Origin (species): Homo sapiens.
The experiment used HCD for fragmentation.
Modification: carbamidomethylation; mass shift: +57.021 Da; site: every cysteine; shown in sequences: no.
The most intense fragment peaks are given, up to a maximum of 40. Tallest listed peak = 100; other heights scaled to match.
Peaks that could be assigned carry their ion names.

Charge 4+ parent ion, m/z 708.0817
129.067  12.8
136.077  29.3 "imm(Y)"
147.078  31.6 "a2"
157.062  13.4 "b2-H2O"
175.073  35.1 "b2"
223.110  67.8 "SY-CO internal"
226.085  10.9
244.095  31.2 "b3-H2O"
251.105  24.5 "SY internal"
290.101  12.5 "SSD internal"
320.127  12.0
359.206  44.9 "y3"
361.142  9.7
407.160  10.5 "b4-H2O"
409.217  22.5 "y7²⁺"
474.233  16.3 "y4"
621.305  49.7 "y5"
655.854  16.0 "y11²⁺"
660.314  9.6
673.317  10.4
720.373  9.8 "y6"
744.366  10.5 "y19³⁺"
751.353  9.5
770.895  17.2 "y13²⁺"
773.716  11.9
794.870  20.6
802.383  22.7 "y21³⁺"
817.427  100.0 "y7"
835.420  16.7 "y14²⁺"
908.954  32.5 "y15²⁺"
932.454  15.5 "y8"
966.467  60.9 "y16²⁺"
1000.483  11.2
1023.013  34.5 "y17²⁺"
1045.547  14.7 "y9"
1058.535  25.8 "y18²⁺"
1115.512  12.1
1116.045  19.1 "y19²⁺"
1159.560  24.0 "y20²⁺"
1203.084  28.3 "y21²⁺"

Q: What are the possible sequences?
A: SSSYSSDALDFETEHKLDPVFDSPR (99%)

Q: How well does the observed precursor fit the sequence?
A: Compared with the calculated m/z (708.0767), the error amounts to +7.1 ppm.